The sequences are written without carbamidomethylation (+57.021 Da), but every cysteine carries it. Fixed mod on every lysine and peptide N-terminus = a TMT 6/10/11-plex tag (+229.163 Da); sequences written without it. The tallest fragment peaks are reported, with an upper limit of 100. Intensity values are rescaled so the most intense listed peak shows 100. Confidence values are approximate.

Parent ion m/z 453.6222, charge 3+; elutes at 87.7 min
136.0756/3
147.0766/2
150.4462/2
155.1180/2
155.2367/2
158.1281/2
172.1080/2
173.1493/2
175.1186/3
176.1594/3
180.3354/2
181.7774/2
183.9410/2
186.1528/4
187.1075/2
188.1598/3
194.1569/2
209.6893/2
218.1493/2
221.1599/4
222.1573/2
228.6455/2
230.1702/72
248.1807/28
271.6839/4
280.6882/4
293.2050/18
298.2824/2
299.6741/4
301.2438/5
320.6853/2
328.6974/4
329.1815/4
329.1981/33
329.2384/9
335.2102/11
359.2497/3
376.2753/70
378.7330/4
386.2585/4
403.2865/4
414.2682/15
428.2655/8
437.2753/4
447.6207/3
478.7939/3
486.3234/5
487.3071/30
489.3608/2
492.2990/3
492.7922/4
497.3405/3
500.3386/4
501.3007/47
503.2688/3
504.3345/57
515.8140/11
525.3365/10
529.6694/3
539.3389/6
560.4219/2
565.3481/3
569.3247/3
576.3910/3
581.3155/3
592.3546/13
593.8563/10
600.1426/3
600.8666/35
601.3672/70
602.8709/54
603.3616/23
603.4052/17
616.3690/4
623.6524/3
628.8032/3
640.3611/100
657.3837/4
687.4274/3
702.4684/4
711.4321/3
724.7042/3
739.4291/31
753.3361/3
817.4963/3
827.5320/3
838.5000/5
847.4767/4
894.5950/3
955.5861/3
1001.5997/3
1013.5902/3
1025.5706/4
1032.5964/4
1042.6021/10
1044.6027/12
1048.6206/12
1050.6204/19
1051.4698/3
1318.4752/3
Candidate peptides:
- VGRDVVQK [secure]
Modifications: only the fixed ones
Monoisotopic mass: 1357.8447 Da
Mass error: +0.0 ppm
Bond coverage: 7 of 7
Residues the ladder does not order: none
Annotation:
376.2753 → y1 +K
504.3345 → y2 +Q
603.4052 → y3 +V
702.4684 → y4 +V
817.4963 → y5 +D
487.3071 → y6(2+) +R
515.8140 → y7(2+) +G
329.2384 → b1 +V
386.2585 → b2 +G
271.6839 → b3(2+) +R
657.3837 → b4 +D
329.1981 → b4(2+)
378.7330 → b5(2+) +V
428.2655 → b6(2+) +V
492.2990 → b7(2+) +Q
359.2497 → y1-NH3
486.3234 → y2-H2O
955.5861 → y6-H2O
478.7939 → y6-NH3(2+)
1013.5902 → y7-NH3
525.3365 → b3-NH3
640.3611 → b4-NH3
320.6853 → b4-NH3(2+)
739.4291 → b5-NH3
838.5000 → b6-NH3
301.2438 → a1
447.6207 → prec-H2O(3+)
230.1702 → intact tag

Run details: The biological source of the sample is Homo sapiens. Sample conditions: material: lung tissue; clinical group: never-smoker lung adenocarcinoma without EGFR or ALK alteration; extract: tryptic peptides, high-pH reversed-phase fraction, global proteome; fraction: 4. Proteins were subjected to digestion with trypsin. Recorded with HCD fragmentation (instrument: Q Exactive).